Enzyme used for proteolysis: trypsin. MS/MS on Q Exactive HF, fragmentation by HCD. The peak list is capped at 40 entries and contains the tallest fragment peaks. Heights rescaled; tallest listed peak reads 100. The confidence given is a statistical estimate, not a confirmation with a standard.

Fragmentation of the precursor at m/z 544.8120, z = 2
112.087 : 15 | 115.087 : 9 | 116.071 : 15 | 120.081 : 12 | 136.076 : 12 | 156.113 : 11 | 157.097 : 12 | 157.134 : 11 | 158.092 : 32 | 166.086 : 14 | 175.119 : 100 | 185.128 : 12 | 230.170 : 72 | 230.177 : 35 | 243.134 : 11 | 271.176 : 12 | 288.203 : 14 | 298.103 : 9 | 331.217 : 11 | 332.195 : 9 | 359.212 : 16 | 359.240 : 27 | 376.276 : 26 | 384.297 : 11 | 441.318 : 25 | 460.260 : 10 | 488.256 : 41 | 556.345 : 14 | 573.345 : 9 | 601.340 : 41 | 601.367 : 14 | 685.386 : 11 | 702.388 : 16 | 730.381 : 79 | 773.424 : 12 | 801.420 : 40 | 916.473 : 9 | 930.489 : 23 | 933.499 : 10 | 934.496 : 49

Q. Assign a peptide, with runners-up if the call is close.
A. (+229.16)-EELEALR (confident, 99%)

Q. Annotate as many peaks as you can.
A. 175.119 y1+; 730.381 b4+; 230.170 cleaved tag; 601.340 b3+; 488.256 b2+; 801.420 b5+; 158.092 y1-NH3+; 359.240 y3+; 702.388 a4+; 359.212 b1+; 112.087 R-NH3 immonium; 288.203 y2+; 601.367 y5+; 271.176 y2-NH3+; 773.424 a5+; 185.128 internal-AL; 243.134 internal-EL; 157.134 internal-AL-CO; 331.217 a1+; 460.260 a2+; 573.345 a3+

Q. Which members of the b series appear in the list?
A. b1, b2, b3, b4 and b5.